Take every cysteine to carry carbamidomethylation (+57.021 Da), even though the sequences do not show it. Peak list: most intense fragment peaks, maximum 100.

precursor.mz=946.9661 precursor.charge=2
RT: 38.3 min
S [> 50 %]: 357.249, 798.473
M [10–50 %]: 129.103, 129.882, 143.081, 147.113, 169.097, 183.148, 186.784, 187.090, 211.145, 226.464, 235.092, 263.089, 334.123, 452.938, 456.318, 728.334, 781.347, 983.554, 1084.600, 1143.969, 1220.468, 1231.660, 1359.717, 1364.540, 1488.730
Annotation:
129.103 y1-18
143.081 internal AA
147.113 y1
183.148 internal PL-28
211.145 internal PL
235.092 a2
263.089 b2
334.123 b3
357.249 y3
456.318 y4
798.473 y8
983.554 y10
1084.600 y11
1231.660 y12
1359.717 y13
ID: MMAAEQFTGQPGSTVPLK
Confidence in the match: 99%
Mods: none
Monoisotopic mass: 1891.9172 Da
Precursor error: +0.2 ppm
Explained intensity: 71%
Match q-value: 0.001
Specificity: one end was not made by the enzyme

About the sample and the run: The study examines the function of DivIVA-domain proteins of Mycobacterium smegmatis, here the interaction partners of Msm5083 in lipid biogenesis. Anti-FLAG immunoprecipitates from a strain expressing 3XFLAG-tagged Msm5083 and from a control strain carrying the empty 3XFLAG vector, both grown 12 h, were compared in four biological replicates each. Sample details: organism: Mycobacterium smegmatis; material: cell lysate immunoprecipitate; treatment: anti-FLAG pull-down; time: 12 h growth. The enzyme used for digestion was trypsin. MS instrument: orbitrap | fragmentation: HCD.